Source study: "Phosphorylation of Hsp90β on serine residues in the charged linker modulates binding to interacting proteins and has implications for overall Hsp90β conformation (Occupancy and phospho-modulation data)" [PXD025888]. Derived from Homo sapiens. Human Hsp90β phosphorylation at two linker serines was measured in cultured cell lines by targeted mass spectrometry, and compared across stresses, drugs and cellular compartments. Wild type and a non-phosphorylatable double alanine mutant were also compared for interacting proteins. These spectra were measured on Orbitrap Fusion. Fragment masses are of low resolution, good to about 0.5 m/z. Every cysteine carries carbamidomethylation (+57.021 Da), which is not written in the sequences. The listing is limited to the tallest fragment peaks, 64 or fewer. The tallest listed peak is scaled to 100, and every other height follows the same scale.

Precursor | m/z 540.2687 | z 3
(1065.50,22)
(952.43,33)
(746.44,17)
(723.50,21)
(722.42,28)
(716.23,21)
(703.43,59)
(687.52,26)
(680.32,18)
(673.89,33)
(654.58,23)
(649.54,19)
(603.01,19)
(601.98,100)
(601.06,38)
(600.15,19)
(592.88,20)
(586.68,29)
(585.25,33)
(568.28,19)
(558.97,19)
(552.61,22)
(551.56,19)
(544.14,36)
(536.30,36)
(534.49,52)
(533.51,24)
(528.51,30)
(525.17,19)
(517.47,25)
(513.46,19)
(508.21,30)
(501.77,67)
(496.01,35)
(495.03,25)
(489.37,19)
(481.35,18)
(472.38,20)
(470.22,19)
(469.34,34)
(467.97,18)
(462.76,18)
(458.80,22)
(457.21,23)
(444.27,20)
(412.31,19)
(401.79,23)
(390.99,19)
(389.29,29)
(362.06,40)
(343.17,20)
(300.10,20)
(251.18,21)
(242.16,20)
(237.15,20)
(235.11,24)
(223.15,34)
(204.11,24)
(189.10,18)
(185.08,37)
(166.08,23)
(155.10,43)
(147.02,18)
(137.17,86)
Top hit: ESTVHIETHQNTSK[Label:13C(6)15N(2)]
ID confidence: almost certain, 99%
Also possible: none close
Modifications: a heavy SILAC label on K14
Share of listed intensity explained: 35%
From protein: Ribosome quality control complex subunit NEMF (NEMF, O60524)
Order not shown by the fragments: E1-V4
What each peak is: 137.17 -> y1-18, 155.10 -> y1, 189.10 -> a2, 242.16 -> y2, 300.10 -> b3-18, 343.17 -> y3, 401.79 -> y10^3, 412.31 -> y7^2, 457.21 -> y4, 533.51 -> y9^2, 534.49 -> precursor-18^3, 536.30 -> b5-18, 568.28 -> y5-17, 585.25 -> y5, 601.98 -> y10^2, 680.32 -> b12-18^2, 722.42 -> y6, 952.43 -> y8, 1065.50 -> y9